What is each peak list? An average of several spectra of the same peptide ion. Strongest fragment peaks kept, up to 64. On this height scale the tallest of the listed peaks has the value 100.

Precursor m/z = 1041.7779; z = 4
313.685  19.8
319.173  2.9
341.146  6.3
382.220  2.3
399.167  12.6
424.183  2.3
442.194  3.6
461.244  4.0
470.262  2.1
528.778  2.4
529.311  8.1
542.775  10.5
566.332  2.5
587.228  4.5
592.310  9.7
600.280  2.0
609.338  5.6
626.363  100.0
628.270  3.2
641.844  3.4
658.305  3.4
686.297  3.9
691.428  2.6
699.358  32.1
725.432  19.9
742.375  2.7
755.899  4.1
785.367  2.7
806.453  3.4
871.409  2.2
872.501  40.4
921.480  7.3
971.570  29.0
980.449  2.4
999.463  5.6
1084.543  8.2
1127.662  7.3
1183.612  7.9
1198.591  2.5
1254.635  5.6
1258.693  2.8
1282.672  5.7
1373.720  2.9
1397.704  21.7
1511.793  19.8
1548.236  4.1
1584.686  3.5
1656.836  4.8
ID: PAGRPLVDDYVVDIPQDTWIEQPWDMGVVFVPPISGR (99%)
Intensity explained: 86%; Protein match: Xanthine-guanine phosphoribosyltransferase (gpt, P0A9M5); Position in protein: 116-152; Organism: Escherichia coli; Stretches of unproven order: P1-R4, P5-V7, P15-Q22, P23-W24, G27-V28, P33-I34, S35-R37
Annotated peaks: 313.685: y6(2+), 319.173: y3, 341.146: internal PQD, 382.220: b4, 399.167: internal PWD, 442.194: internal PQDT, 461.244: b9(2+), 529.311: y5, 542.775: b10(2+), 587.228: internal PWDMG, 592.310: b11(2+), 609.338: y6-NH3, 626.363: y6, 628.270: internal PQDTW, 641.844: b12(2+), 686.297: internal PWDMGV, 691.428: b7, 699.358: b13(2+), 725.432: y7, 755.899: b14(2+), 806.453: b8, 872.501: y8, 921.480: b9, 971.570: y9, 1084.543: b10, 1127.662: y11, 1183.612: b11, 1254.635: b22(2+), 1258.693: y12, 1282.672: b12, 1373.720: y13, 1397.704: b13

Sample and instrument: The sample comes from Escherichia coli. Peptides were fragmented with HCD.